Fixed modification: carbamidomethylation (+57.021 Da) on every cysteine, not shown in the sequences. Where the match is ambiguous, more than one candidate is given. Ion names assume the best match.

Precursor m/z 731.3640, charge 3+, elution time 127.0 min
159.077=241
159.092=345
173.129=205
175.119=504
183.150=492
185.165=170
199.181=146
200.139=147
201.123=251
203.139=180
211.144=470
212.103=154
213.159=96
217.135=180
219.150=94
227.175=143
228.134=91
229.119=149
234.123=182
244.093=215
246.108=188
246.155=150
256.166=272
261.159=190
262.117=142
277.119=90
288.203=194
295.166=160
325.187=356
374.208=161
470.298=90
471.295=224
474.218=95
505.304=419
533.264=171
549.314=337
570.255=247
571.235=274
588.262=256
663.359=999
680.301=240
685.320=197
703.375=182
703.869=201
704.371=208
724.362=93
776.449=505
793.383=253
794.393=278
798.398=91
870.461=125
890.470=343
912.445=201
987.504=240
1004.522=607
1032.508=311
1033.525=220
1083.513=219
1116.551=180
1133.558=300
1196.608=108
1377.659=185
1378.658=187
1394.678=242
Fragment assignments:
b2 159.077
internal SL-CO 173.129
y1 175.119
internal PI-CO 183.150
internal IN-CO 200.139
internal SL 201.123
internal PI 211.144
internal NP 212.103
internal IN 228.134
internal LD 229.119
internal NF-CO 234.123
internal EN 244.093
b3 246.108
internal FL 261.159
internal NF 262.117
internal FE 277.119
y2 288.203
internal NPI 325.187
b5 474.218
y4 549.314
b6-H2O 570.255
b6-NH3 571.235
b6 588.262
y5 663.359
b7 685.320
y6 776.449
y13-NH3++ 794.393
b8 798.398
y7 890.470
b9 912.445
y8-NH3 987.504
y8 1004.522
y9-NH3 1116.551
y9 1133.558
y11-NH3 1377.659
y11-NH3 M+1 1378.658
y11 1394.678
Suggested sequence: TGSLDNPINFENNLNNFLR, confident, 99%
Chemical formula: C95H146N28O32; Mass error: +2.0 ppm; Species: Nematostella vectensis; Neutral mass: 2191.070 Da; Residues whose order the peaks leave open: T1-G2, L4-D5, N16-F17

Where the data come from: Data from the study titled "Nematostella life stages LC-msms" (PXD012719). Sample species: Nematostella vectensis. The enzyme used for digestion was trypsin. MS/MS on Q Exactive, fragmentation by HCD.